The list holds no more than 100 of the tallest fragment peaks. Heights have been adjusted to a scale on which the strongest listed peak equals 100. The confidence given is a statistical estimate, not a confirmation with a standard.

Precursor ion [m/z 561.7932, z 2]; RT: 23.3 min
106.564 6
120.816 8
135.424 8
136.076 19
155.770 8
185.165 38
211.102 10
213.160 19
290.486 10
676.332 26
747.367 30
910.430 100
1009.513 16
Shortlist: {"IVYADGTVER": "90%"}
Chemical formula: C49H79N13O17; Calculated mass: 1121.5717 Da; Intensity explained: 83%; Cleavages seen: 4 of 9; Source protein: Prenyltransferase (FEAC_17320, A0A0D8FTA1); Protein positions: 209-218
What each peak is:
- 136.076: Imm-Y
- 185.165: a2+
- 213.160: b2+
- 676.332: y6+
- 747.367: y7+
- 910.430: y8+
- 1009.513: y9+

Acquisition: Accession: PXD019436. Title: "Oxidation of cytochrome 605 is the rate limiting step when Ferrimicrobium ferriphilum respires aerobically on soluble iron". Source organism: Ferrimicrobium acidiphilum DSM 19497. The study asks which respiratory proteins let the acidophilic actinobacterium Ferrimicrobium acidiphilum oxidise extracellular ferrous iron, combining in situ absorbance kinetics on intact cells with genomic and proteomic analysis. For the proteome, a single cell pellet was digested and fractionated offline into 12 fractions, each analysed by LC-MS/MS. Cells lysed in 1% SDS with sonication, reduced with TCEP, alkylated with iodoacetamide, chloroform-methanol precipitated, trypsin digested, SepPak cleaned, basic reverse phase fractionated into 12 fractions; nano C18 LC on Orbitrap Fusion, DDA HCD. Experimental condition: strain: DSM 19497; material: cells. The proteins underwent trypsin digestion. Measured on Orbitrap Fusion (HCD).